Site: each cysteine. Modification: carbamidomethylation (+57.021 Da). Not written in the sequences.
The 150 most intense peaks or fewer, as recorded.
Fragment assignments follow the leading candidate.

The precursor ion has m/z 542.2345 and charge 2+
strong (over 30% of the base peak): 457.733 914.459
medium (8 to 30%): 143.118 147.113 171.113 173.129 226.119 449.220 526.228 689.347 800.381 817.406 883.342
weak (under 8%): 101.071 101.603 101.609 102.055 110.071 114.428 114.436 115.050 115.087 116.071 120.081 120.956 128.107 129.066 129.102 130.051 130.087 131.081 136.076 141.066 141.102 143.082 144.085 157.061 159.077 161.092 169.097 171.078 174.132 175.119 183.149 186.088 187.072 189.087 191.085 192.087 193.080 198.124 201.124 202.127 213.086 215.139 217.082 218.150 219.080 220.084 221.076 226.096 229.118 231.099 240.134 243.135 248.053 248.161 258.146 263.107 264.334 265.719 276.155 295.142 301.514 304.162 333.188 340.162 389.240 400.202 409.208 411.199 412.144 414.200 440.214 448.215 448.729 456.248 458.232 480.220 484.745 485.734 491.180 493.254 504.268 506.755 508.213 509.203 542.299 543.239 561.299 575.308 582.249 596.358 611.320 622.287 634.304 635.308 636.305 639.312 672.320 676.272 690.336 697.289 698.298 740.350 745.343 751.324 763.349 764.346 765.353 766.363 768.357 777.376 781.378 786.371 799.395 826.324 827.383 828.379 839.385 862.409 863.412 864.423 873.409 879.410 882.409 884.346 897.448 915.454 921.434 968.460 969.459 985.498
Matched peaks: 175.119 (y1 +R); 304.162 (y2 +E); 582.249 (y4 +YD); 826.324 (y6 +ED); 883.342 (y7 +G); 201.124 (b2 +SI); 258.146 (b3 +G); 240.134 (b3-H2O); 173.129 (a2); 102.055 (imm. E); 136.076 (imm. Y); 174.132 (a2 13C); 202.127 (b2 13C); 884.346 (y7 13C)
Top hit: SIGEDYDER - fairly high, 85%; alternatively anything else - very low, 15%
Modified residues: none
Elemental formula: C44H66N12O20
Calculated mass: 1082.4516 Da
Matched intensity: 17%
Backbone bonds with an ion: 5 of 8
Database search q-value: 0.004
Observed mass: 1082.454 Da
Termini: one end was not made by the enzyme

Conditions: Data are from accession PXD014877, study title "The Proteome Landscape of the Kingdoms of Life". Experimental condition: organism: Gallus gallus; fraction: high-pH fraction 7. The enzyme used for digestion was trypsin. Precursors were fragmented using HCD; instrument: Q Exactive.